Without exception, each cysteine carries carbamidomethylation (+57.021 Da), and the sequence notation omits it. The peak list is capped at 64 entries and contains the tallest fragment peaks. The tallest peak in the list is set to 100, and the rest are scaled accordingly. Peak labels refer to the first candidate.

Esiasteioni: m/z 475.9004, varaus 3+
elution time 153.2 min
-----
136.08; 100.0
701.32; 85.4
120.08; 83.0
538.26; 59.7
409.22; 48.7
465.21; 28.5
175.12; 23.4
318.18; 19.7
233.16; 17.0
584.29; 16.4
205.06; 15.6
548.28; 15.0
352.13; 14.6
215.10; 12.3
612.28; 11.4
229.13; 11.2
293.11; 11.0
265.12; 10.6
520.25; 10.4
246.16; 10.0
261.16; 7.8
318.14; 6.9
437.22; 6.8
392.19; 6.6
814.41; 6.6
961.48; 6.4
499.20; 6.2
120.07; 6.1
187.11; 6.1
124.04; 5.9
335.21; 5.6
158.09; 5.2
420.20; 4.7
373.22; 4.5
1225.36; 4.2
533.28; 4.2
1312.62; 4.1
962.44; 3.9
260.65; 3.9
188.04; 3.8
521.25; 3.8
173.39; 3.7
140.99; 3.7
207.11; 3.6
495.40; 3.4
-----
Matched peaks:
175.12 → y1 +R
246.16 → y2 +A
409.22 → y3 +Y
538.26 → y4 +E
701.32 → y5 +Y
814.41 → y6 +L
961.48 → y7 +F
261.16 → b2 +FL
318.18 → b3 +G
465.21 → b4 +M[Oxidation]
612.28 → b5 +F
158.09 → y1-NH3
229.13 → y2-NH3
392.19 → y3-NH3
520.25 → y4-H2O
521.25 → y4-NH3
548.28 → b5-CH4SO
233.16 → a2
437.22 → a4
584.29 → a5
205.06 → internal GM[Oxidation]
265.12 → internal YE-CO
293.11 → internal YE
352.13 → internal GM[Oxidation]F
120.08 → F immonium
136.08 → Y immonium
Plausible peptides:
  FLGM[Oxidation]FLYEYAR: 99%
Modified residues: oxidation on M4 | Molecular formula: C69H96N14O17S | Calculated mass: 1424.6799 Da | Cleavages seen: 9 of 10 | Species: Homo sapiens | Neutral mass: 1424.679 Da | Specificity: one end was not made by the enzyme | Residues the ladder does not order: F1-L2

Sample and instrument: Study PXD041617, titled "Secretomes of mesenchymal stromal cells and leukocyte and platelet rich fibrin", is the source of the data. The sample originates from Homo sapiens. The sample: material: L-PRF conditioned medium; extract: conditioned medium, 3 kDa ultrafiltration. Digest: trypsin. For these measurements the instrument was LTQ Orbitrap Elite and fragmentation was done by HCD.